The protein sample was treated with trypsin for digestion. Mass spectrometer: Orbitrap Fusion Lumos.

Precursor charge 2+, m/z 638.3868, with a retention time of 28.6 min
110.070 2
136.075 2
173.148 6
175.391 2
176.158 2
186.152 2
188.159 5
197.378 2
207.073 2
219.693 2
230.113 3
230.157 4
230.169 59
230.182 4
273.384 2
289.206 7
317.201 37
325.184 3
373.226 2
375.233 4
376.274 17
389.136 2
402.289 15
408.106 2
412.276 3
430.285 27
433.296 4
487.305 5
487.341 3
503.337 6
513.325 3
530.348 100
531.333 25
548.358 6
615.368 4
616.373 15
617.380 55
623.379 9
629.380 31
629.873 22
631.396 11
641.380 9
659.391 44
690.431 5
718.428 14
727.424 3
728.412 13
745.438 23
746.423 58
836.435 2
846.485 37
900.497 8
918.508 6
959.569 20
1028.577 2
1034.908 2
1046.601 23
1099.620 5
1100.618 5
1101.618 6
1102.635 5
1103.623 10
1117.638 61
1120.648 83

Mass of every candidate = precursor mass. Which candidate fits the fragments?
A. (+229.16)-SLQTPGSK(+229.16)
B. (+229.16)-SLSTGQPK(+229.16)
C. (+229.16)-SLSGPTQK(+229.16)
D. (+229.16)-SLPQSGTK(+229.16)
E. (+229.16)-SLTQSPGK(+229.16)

E. Matching the b and y ions to the spectrum gives 9 for A, 6 for B, 6 for C, 6 for D and 14 for E.

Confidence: secure, 99%
Ions assigned:
| m/z | ion |
|---|---|
| 230.113 | internal TQ |
| 230.169 | whole tag |
| 289.206 | a1 |
| 317.201 | b1 |
| 373.226 | y5++ |
| 376.274 | y1 |
| 402.289 | a2 |
| 412.276 | b2-H2O |
| 430.285 | b2 |
| 433.296 | y2 |
| 503.337 | a3 |
| 513.325 | b3-H2O |
| 530.348 | y3 |
| 531.333 | b3 |
| 617.380 | y4 |
| 629.380 | precursor-H2O++ |
| 629.873 | precursor-NH3++ |
| 631.396 | a4 |
| 641.380 | b4-H2O |
| 659.391 | b4 |
| 718.428 | a5 |
| 727.424 | y5-H2O |
| 728.412 | b5-H2O |
| 745.438 | y5 |
| 746.423 | b5 |
| 846.485 | y6 |
| 900.497 | b7 |
| 959.569 | y7 |